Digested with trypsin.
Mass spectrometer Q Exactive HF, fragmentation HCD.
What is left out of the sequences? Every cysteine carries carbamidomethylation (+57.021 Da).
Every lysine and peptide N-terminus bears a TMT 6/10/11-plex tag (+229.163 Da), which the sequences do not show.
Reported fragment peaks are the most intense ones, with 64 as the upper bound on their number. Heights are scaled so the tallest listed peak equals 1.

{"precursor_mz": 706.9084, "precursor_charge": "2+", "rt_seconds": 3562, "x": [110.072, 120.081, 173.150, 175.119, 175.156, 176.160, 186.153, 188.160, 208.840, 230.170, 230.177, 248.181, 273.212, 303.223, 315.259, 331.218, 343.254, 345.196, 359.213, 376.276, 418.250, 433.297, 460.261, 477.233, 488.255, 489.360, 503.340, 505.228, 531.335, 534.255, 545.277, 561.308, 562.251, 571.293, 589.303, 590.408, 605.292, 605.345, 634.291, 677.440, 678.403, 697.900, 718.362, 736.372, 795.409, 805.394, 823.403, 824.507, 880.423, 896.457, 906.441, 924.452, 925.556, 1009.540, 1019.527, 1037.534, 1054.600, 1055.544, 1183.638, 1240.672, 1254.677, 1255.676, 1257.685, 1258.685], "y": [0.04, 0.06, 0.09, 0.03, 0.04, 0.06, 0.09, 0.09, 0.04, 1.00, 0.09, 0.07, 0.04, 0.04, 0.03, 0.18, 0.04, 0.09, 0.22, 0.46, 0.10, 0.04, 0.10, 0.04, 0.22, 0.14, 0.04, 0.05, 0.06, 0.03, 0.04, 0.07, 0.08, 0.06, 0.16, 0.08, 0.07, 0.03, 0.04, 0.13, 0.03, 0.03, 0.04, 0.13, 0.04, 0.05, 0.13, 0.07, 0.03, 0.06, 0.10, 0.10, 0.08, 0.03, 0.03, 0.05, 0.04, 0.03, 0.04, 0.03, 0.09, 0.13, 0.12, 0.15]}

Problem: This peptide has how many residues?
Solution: The peptide is 8 residues long.

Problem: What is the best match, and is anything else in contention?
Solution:
#1 EETFSTLK (prob. 99%)

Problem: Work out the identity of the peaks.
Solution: 230.170 intact tag; 376.276 y1+; 359.213 b1+; 488.255 b2+; 331.218 a1+; 589.303 b3+; 489.360 y2+; 736.372 b4+; 823.403 b5+; 677.440 y4+; 906.441 b6-H2O+; 924.452 b6+; 460.261 a2+; 590.408 y3+; 925.556 y6+; 561.308 a3+; 824.507 y5+; 120.081 imm F; 896.457 a6+; 571.293 b3-H2O+; 1037.534 b7+; 805.394 b5-H2O+; 1054.600 y7+; 795.409 a5+; 718.362 b4-H2O+; 1019.527 b7-H2O+; 697.900 p-H2O++; 1009.540 a7+

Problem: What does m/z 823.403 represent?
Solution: The peak at m/z 823.403 belongs to b5+, i.e. the first 5 residues (EETFS), charge 1+.